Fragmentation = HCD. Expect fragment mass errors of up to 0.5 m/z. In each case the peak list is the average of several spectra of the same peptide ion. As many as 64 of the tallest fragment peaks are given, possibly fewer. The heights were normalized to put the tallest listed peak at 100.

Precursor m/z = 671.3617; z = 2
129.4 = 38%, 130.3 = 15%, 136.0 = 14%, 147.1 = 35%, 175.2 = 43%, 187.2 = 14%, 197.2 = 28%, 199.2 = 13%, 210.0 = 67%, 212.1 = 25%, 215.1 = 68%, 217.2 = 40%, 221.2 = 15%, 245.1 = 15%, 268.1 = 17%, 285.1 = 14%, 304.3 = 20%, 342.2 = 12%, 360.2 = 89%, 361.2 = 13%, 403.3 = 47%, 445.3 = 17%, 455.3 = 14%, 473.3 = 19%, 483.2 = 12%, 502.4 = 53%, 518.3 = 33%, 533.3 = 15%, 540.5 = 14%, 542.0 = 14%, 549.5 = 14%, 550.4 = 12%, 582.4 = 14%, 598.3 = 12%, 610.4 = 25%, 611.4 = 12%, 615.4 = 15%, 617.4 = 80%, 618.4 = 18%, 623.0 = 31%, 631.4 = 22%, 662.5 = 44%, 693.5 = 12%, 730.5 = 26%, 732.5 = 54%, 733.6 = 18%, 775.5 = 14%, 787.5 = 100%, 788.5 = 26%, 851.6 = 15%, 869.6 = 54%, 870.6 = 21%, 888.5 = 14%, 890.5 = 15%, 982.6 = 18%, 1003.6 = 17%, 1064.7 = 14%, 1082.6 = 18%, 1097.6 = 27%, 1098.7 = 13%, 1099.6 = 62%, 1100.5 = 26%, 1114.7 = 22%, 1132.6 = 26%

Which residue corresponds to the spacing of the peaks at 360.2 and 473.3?
Delta = 113.1; match: leucine or isoleucine (L/I) (residue mass 113.1).

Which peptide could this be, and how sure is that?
{"PFDLHTIGNSIK": "firm"}

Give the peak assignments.
m/z 147.1: y1
m/z 217.2: a2
m/z 245.1: b2
m/z 342.2: b3-H2O
m/z 360.2: b3
m/z 361.2: b3 M+1
m/z 445.3: a4
m/z 455.3: b4-H2O
m/z 473.3: b4
m/z 518.3: y5
m/z 542.0: b10++
m/z 549.5: y10++
m/z 582.4: a5
m/z 610.4: b5
m/z 611.4: b5 M+1
m/z 623.0: y11++
m/z 631.4: y6
m/z 662.5: precursor-H2O++
m/z 732.5: y7
m/z 733.6: y7 M+1
m/z 869.6: y8
m/z 870.6: y8 M+1
m/z 982.6: y9
m/z 1064.7: b10-H2O
m/z 1082.6: b10
m/z 1097.6: y10
m/z 1098.7: y10 M+1

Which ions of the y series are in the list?
y1, y5, y6, y7, y8, y9, y10 and y11.

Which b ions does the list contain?
b2, b3, b4, b5 and b10.

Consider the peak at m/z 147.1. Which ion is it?
What appears at m/z 147.1 is y1, namely the last residue (K), charge 1+.